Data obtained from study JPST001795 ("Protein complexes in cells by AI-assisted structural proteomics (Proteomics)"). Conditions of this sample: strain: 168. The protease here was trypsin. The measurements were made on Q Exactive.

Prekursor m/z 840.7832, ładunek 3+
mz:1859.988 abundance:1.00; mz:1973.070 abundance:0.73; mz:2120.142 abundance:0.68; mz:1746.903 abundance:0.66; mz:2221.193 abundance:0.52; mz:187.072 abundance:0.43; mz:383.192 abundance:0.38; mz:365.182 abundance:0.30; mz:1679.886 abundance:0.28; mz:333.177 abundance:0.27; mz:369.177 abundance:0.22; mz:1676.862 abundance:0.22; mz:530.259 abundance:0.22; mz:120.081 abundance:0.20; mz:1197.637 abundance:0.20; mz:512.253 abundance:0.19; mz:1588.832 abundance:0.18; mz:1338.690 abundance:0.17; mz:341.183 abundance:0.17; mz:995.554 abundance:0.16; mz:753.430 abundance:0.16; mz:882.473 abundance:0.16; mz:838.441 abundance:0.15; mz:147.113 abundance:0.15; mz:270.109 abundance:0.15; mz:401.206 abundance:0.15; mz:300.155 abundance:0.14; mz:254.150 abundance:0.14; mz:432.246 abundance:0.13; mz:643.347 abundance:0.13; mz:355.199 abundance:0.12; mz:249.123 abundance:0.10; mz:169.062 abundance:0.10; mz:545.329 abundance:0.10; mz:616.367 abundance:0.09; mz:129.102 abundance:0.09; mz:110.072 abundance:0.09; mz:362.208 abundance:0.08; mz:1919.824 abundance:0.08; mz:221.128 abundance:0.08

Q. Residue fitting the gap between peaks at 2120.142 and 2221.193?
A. They sit 101.051 apart, and that matches threonine (T) (residue mass 101.048).

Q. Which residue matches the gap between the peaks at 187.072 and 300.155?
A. The peaks are 113.083 apart, matching leucine or isoleucine (L/I) with residue mass 113.084.

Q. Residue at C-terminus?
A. Lysine (K).

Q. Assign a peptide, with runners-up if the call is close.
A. EGLTFILASHLDEVLEHALVGEK (high)

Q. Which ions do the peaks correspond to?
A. 110.072: imm(H), 120.081: imm(F), 129.102: y1-H2O, 147.113: y1, 169.062: b2-H2O, 187.072: b2, 221.128: int. TF-CO, 249.123: int. TF, 300.155: b3, 333.177: y3, 362.208: int. LTF, 383.192: b4-H2O, 401.206: b4, 432.246: y4, 530.259: b5-H2O, 545.329: y5, 616.367: y6, 643.347: b6-H2O, 753.430: y7, 838.441: y15^2, 882.473: y8, 995.554: y9, 1338.690: y12, 1588.832: y14, 1746.903: y16, 1859.988: y17, 1973.070: y18, 2120.142: y19, 2221.193: y20

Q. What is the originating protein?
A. Lon protease 1 (lon1, P37945), residues 751 to 773.

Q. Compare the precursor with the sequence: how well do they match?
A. The error is +0.2 ppm, given a calculated m/z of 840.7830.

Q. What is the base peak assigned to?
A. The annotation at m/z 1859.988 is y17, which stands for the last 17 residues (LASHLDEVLEHALVGEK), charge 1+.